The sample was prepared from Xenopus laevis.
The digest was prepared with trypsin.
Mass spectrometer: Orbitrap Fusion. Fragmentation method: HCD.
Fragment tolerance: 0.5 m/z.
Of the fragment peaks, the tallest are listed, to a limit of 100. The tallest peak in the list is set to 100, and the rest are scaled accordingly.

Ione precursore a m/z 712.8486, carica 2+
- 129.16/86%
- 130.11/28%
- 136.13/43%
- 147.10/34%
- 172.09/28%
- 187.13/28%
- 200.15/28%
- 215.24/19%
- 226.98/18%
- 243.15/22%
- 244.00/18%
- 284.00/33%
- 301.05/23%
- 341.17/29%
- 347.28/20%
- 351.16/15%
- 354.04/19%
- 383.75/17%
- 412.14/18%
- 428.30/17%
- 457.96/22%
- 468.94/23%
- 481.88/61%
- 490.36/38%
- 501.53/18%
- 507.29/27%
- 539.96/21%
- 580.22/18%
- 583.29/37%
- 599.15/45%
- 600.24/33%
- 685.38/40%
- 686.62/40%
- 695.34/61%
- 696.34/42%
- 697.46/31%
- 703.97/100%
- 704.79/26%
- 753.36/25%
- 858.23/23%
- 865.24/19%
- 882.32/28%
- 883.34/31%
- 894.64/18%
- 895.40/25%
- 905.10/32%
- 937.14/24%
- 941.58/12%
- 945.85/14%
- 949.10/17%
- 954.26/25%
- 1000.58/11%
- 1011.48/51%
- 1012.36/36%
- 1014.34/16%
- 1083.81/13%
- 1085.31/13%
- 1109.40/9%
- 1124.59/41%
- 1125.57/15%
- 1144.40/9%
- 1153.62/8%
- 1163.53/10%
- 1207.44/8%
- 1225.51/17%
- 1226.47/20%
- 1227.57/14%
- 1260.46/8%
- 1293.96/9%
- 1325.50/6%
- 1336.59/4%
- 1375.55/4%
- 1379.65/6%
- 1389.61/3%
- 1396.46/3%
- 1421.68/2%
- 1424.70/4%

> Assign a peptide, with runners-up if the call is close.
QATLEEYNETVK
Match confidence: very high, 98%

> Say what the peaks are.
129.16 y1-H2O; 136.13 imm(Y); 147.10 y1; 172.09 a2; 200.15 b2; 284.00 b3-NH3; 301.05 b3; 347.28 y3; 703.97 parent-H2O^2; 753.36 y6; 882.32 y7; 1011.48 y8; 1012.36 y8 iso1; 1124.59 y9; 1125.57 y9 iso1; 1225.51 y10; 1260.46 b11-H2O

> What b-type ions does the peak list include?
b2 and b3.

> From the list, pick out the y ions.
y1, y3, y6, y7, y8, y9 and y10.